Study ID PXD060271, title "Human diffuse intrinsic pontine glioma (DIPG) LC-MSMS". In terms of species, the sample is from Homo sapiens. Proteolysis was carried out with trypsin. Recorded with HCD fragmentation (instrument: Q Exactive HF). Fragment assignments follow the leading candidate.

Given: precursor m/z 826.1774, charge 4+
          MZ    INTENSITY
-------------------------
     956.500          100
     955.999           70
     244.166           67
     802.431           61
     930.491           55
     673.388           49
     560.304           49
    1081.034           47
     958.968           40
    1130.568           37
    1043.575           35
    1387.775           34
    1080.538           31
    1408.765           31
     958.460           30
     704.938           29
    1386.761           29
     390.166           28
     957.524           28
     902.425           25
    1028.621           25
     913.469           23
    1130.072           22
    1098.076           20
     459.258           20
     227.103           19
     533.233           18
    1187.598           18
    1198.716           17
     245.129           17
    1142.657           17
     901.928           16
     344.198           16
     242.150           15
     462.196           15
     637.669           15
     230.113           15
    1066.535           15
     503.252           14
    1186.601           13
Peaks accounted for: {"y2": 244.17, "y4": 459.26, "y5": 560.30, "y6": 673.39, "y7": 802.43, "y8": 930.49, "y9": 1043.58, "y12": 1386.76, "y16^2": 956.00, "y19^2": 1098.08, "b3": 230.11, "y8-NH3": 913.47, "b5-H2O": 462.20, "b6-H2O": 533.23, "internal LQ": 242.15, "internal PF": 245.13, "internal PFV": 344.20, "y16^2 M+1": 956.50, "y12 M+1": 1387.78}
Shortlist:
* SAASYALGSISVGNLPEYLPFVLQEITSQPK with a sodium ion in place of a proton (+21.982 Da) (unlocalised) (confidence 0.40)